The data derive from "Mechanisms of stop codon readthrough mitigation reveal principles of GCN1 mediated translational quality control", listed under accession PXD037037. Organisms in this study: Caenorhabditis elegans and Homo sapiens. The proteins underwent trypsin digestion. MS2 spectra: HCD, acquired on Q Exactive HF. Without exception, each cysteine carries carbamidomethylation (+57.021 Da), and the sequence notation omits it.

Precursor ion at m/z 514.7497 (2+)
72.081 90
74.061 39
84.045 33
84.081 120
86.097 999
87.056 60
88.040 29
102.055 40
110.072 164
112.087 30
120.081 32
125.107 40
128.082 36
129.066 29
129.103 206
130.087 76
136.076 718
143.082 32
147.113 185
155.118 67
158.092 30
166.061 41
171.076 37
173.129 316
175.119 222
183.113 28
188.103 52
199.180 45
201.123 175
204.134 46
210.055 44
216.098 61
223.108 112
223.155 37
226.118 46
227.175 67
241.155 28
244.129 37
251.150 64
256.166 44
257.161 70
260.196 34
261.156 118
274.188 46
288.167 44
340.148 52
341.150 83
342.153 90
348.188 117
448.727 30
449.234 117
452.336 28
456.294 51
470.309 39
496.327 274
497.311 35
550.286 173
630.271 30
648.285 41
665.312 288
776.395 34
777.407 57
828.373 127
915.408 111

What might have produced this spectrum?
{"LSYN[Deamidated]TTSNK": "99%"}

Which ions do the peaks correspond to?
  147.11 y1+
  261.16 y2+
  348.19 y3+
  449.23 y4+
  550.29 y5+
  665.31 y6+
  828.37 y7+
  915.41 y8+
  201.12 b2+
  129.10 y1-H2O+
  130.09 y1-NH3+
  244.13 y2-NH3+
  648.29 y6-NH3+
  183.11 b2-H2O+
  173.13 a2+
  74.06 T immonium
  84.08 K-NH3 immonium
  86.10 L/I immonium
  87.06 N immonium
  136.08 Y immonium

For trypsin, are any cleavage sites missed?
The peptide contains none.